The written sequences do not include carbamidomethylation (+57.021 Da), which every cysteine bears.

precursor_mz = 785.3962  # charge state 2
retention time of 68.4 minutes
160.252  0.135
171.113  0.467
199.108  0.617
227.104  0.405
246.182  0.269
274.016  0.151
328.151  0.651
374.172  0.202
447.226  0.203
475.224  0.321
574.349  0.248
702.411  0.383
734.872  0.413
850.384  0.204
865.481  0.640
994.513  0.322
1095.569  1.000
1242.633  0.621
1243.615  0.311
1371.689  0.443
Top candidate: TPEFTEYQTQVVK - 0.99
Error: +3.6 ppm | Bond coverage: 9 of 12 | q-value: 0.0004 | From protein: Serine hydroxymethyltransferase (BV898_11225, A0A1W0WHC8) | Neutral mass: 1568.778 Da | Residues the ladder does not order: T9-V11, V12-K13
Assignments:
160.252  0.135 = ?
171.113  0.467 = a2
199.108  0.617 = b2
227.104  0.405 = internal-PE
246.182  0.269 = y2
274.016  0.151 = ?
328.151  0.651 = b3
374.172  0.202 = internal-PEF
447.226  0.203 = a4
475.224  0.321 = b4
574.349  0.248 = y5
702.411  0.383 = y6
734.872  0.413 = y12++
850.384  0.204 = ?
865.481  0.640 = y7
994.513  0.322 = y8
1095.569  1.000 = y9
1242.633  0.621 = y10
1243.615  0.311 = ?
1371.689  0.443 = y11

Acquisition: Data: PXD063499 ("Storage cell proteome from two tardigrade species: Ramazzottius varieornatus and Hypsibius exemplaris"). The study's record names Ramazzottius varieornatus and Hypsibius exemplaris. Experimental condition: material: storage cells; treatment: starved 48 h. The protein sample was treated with trypsin for digestion. These are HCD spectra acquired on Orbitrap Exploris 480.